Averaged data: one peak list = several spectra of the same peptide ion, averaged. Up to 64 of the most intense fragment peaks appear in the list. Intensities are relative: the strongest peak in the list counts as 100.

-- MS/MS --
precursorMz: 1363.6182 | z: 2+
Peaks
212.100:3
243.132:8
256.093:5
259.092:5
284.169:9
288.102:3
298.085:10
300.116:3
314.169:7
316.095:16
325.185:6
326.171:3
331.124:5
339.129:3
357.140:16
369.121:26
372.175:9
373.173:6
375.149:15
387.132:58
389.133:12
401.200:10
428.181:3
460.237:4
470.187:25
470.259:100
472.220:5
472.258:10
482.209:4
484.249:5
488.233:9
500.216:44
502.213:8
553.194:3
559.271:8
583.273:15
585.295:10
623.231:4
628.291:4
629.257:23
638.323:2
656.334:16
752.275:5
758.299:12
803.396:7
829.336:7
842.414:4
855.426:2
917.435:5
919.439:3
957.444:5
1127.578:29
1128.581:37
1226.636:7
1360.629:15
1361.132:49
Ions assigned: b3-H2O (256.093), b4-H2O (357.140), b4 (375.149), ATID internal (401.200), a5 (460.237), y4 (470.259), b5 (488.233), b6 (559.271), b7-H2O (628.291), y5-H2O (638.323), y5 (656.334), y6 (842.414), y7 (957.444)
Match: GSETIASTSDEFVC[Carbamidomethyl]ATIDWWPPEK
Confidence: 90%
Theoretical neutral mass: 2725.2218 Da
Explained intensity: 27%
Bond coverage: 7 of 23

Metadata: The sample was obtained from Zea mays. Peptide fragmentation: CID.